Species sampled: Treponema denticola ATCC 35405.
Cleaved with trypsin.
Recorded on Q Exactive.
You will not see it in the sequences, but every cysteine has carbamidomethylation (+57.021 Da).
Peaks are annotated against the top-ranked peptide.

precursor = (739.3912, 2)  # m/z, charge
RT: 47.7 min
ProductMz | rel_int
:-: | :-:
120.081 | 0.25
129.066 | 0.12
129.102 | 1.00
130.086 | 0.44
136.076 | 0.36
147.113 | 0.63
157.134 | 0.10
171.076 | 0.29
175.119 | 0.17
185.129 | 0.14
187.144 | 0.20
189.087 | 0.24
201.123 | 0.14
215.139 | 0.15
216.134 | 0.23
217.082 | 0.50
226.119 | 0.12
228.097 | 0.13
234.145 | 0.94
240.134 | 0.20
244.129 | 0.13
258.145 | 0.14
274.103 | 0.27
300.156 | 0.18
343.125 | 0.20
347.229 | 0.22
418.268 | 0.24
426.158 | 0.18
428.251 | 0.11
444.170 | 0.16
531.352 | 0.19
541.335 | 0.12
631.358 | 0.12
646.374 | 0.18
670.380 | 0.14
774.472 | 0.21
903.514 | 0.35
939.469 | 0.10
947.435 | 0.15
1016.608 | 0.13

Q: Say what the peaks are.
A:
ion	m/z
y1 +K	147.113
y2 +S	234.145
y3 +L	347.229
y4 +A	418.268
y5 +I	531.352
y6 +D	646.374
y7 +K	774.472
y8 +E	903.514
y9 +I	1016.608
y12++ +GST	631.358
b2 +TD	217.082
b3 +G	274.103
b9	947.435
y1-H2O	129.102
y1-NH3	130.086
y2-H2O	216.134
b4-H2O	343.125
b5-H2O	444.170
a2	189.087
internal-IA-CO	157.134
internal-IA	185.129
internal-TI-CO	187.144
internal-LS	201.123
internal-TI	215.139
internal-EK-H2O	240.134
internal-KD	244.129
internal-EK	258.145
internal-DIA	300.156
internal-KDIA	428.251

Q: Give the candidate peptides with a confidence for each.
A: TDGSTIEKDIALSK
How sure: very strong

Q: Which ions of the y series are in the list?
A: y1, y2, y3, y4, y5, y6, y7, y8, y9 and y12.

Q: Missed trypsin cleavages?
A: 1, after K8.

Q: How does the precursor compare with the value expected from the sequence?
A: That is an error of +0.5 ppm, since the calculated m/z is 739.3909.

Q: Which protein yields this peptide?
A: Lipoprotein, putative (TDE_0117, Q73RH1), residues 31 to 44.